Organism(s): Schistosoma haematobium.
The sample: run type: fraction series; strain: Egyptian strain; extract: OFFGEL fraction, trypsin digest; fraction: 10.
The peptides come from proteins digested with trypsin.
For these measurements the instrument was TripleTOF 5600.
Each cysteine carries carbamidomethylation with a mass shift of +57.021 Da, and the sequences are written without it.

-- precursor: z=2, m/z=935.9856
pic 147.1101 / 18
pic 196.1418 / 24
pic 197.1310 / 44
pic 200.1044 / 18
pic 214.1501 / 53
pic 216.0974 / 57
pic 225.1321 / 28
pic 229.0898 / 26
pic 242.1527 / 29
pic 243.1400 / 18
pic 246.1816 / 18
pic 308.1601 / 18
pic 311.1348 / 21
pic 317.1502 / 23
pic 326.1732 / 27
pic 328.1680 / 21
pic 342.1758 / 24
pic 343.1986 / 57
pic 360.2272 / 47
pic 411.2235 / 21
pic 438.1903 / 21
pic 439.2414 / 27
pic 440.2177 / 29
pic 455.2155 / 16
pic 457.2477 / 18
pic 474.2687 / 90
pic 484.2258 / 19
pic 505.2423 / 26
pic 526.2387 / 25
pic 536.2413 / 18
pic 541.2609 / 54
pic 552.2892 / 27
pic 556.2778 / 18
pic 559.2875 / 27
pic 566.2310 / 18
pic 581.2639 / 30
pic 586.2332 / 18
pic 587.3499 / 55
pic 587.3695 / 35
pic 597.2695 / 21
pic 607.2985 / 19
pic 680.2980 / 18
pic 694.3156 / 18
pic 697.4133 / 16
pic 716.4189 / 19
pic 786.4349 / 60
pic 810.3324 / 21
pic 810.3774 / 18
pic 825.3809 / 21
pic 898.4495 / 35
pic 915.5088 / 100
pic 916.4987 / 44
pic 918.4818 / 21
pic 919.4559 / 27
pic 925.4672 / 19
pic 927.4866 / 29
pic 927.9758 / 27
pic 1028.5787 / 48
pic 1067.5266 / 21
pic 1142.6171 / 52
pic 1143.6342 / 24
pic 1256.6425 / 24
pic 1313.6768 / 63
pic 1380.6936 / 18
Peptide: QLTNTGNNIEAQLNNVK - 99%
Monoisotopic mass: 1869.9545 Da
Precursor mass error: +1.2 ppm
Intensity explained: 47%
Bonds covered: 13 of 16
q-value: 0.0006
Measured neutral mass: 1869.957 Da
What each peak is:
147.11 y1
200.10 internal AQ
216.10 internal TN
242.15 b2
246.18 y2
326.17 b3-NH3
342.18 internal NNI
343.20 b3
360.23 y3
440.22 b4-NH3
457.25 b4
474.27 y4
541.26 b5-NH3
587.35 y5
786.43 y7
825.38 b8-H2O
898.45 y8-NH3
927.49 parent-NH3(2+)
1028.58 y9
1067.53 b10-H2O
1142.62 y10
1256.64 y11
1313.68 y12
1380.69 b13-NH3